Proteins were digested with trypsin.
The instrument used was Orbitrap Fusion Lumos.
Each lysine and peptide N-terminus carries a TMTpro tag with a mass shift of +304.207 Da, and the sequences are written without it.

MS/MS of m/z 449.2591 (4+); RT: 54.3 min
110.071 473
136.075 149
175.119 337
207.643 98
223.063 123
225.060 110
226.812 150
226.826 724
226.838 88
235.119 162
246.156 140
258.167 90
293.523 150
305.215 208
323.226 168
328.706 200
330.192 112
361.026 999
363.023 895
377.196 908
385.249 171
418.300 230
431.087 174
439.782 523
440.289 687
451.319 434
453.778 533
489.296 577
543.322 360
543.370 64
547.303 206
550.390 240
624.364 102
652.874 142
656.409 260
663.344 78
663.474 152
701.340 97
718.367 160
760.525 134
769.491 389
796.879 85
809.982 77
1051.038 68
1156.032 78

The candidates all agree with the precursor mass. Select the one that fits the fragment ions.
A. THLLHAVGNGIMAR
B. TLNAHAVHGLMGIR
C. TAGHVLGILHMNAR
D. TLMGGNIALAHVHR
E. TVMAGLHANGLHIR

Answer A: THLLHAVGNGIMAR. How many b and y ions match? 14 for A, 1 for B, 2 for C, 1 for D and 1 for E.

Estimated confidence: secure
Peak identities:
110.071	imm H
175.119	y1
246.156	y2
305.215	tag ion
328.706	b3(2+)
377.196	y3
385.249	b4(2+)
453.778	b5(2+)
489.296	b6(2+)
543.322	b2
547.303	y5
624.364	b9(2+)
652.874	b10(2+)
656.409	b3
701.340	y7-17
718.367	y7
769.491	b4